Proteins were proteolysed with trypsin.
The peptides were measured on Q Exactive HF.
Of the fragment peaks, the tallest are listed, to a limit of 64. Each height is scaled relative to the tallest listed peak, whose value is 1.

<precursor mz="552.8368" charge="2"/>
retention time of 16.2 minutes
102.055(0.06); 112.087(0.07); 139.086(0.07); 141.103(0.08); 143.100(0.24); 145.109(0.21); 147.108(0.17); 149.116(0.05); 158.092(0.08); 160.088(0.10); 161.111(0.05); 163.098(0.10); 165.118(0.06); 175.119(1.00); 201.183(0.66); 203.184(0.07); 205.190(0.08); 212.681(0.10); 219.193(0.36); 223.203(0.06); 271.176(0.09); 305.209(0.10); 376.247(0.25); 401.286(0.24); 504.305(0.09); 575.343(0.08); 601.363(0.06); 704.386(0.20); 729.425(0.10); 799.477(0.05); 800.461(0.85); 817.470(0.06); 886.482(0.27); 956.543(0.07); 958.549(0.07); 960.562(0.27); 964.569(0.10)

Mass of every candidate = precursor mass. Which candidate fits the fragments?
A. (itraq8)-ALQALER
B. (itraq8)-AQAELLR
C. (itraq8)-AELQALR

Answer: B
Compare the matched b and y ions: 3 for A, 9 for B and 4 for C.

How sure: 0.99
Peaks accounted for: 102.055 = immonium E, 112.087 = immonium R-NH3, 158.092 = y1-NH3, 175.119 = y1, 271.176 = y2-NH3, 376.247 = b1, 401.286 = y3, 504.305 = b2, 575.343 = b3, 601.363 = y5, 704.386 = b4, 729.425 = y6, 817.470 = b5